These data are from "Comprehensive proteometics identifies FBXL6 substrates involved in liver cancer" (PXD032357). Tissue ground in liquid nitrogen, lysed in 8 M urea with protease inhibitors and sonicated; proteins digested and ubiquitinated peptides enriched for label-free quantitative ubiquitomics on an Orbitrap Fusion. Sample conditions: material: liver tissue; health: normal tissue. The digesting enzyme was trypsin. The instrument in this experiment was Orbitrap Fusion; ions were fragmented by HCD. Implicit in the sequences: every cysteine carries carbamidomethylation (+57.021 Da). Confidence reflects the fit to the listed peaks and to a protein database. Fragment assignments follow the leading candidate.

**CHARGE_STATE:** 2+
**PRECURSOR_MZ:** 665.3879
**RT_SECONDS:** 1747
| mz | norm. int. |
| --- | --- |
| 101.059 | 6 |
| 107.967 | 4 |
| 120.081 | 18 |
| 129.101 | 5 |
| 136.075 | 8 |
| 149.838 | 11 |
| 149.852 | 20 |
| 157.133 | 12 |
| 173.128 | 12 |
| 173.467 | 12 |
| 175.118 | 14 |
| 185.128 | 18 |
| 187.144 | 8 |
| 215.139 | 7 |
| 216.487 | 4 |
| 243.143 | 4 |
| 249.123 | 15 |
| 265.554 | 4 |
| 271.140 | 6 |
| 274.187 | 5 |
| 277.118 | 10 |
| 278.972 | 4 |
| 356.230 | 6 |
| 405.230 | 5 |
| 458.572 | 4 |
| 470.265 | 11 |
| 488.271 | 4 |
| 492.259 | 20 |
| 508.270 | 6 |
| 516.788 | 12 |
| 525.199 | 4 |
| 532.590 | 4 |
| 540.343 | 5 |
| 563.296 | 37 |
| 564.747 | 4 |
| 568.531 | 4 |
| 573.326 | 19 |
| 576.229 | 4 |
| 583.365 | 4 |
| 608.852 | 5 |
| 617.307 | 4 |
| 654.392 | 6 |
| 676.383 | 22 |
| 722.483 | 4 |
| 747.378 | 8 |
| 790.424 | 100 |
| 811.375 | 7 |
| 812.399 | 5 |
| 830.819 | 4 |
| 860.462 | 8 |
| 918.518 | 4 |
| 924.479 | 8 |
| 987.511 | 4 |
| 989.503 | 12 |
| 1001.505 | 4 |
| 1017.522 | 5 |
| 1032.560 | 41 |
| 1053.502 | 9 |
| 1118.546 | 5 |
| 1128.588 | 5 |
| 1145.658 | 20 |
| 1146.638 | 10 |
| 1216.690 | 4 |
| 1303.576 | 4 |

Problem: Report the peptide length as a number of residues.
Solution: It has 11 residues.

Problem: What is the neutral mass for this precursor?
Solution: The value is 1328.761 Da, the product of (m/z − 1.00728) and 2.

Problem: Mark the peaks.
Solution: 175.118 (y1 +R); 274.187 (y2 +V); 405.230 (y3 +M); 492.259 (y4 +S); 563.296 (y5 +A); 676.383 (y6 +I); 790.424 (y7 +N); 1032.560 (y8 +K(gg)); 516.788 (y8(2+)); 573.326 (y9(2+) +L); 1216.690 (y10 +A); 185.128 (b2 +LA); 654.392 (b5 +LK(gg)N); 508.270 (y8-NH3(2+)); 157.133 (a2); 356.230 (internal-LK(gg))

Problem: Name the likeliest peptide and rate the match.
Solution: LALK(gg)NIASMVR (firm, 99%)

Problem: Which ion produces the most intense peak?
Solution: Peak m/z 790.424 -> y7: the last 7 residues (NIASMVR), charge 1+.

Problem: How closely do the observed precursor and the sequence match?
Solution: By calculation the m/z is 665.3872, which means an error of +1.1 ppm.

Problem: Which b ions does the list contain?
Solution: b2 and b5.

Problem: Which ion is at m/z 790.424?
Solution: That peak, m/z 790.424, is y7: the last 7 residues (NIASMVR), charge 1+.